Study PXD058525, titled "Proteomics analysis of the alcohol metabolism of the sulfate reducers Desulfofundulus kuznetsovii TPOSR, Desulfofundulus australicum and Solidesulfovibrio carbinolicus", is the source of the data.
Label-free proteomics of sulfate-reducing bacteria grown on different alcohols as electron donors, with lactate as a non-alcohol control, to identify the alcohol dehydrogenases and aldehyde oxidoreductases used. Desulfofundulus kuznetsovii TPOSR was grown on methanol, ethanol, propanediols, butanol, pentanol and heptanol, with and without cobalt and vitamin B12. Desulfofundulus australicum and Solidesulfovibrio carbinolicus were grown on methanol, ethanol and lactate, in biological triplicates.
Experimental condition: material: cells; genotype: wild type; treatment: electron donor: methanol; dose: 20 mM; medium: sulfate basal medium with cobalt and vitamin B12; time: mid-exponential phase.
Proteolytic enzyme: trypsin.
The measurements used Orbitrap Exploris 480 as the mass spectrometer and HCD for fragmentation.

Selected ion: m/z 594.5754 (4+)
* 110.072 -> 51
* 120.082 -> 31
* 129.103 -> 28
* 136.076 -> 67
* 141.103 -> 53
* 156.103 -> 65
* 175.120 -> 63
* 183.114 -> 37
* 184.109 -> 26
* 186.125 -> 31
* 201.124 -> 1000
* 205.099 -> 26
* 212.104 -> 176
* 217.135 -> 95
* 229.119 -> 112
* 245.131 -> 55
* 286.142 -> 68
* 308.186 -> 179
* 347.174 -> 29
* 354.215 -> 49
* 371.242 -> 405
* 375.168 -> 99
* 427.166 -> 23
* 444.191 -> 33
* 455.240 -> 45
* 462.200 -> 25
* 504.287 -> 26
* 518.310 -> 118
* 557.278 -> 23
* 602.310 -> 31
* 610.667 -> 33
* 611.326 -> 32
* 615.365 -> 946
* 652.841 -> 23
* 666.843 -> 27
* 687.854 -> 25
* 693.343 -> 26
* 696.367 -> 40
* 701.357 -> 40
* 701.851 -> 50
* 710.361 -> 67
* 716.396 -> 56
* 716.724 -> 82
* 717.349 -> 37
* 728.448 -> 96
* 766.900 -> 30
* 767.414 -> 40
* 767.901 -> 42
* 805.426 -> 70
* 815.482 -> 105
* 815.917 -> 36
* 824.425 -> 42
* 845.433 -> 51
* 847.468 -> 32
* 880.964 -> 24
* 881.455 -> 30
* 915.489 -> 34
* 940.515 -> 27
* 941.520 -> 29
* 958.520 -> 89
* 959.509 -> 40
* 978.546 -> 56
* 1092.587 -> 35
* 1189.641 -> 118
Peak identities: 175.120 y1 +R; 371.242 y3 +PV; 186.125 y3²⁺; 518.310 y4 +F; 615.365 y5 +P; 308.186 y5²⁺; 728.448 y6 +L; 815.482 y7 +S; 978.546 y8 +Y; 1092.587 y9 +N; 1189.641 y10 +P; 915.489 y15²⁺; 610.667 y15³⁺; 716.396 y18³⁺ +GFI; 229.119 b2 +DI; 286.142 b3 +G; 824.425 b14²⁺; 880.964 b15²⁺ +L; 354.215 y3-NH3; 201.124 a2; 184.109 PN-CO internal; 205.099 GF internal; 212.104 PN internal; 217.135 PF-CO internal; 245.131 PF internal; 375.168 PNY internal; 455.240 GFIH internal; 462.200 PNYS internal; 504.287 FDKI internal; 110.072 immonium H; 120.082 immonium F; 136.076 immonium Y; 716.724 y18³⁺ iso1
Putative IDs:
1. DIGFIHFDKIPNYSLPFPVR (prob. 99%)
Modified residues: none; Calculated monoisotopic mass: 2374.2474 Da; Mass error: +10.6 ppm; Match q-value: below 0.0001; Source protein: Uncharacterized protein (C3Y92_11400, A0A4V0YQX2)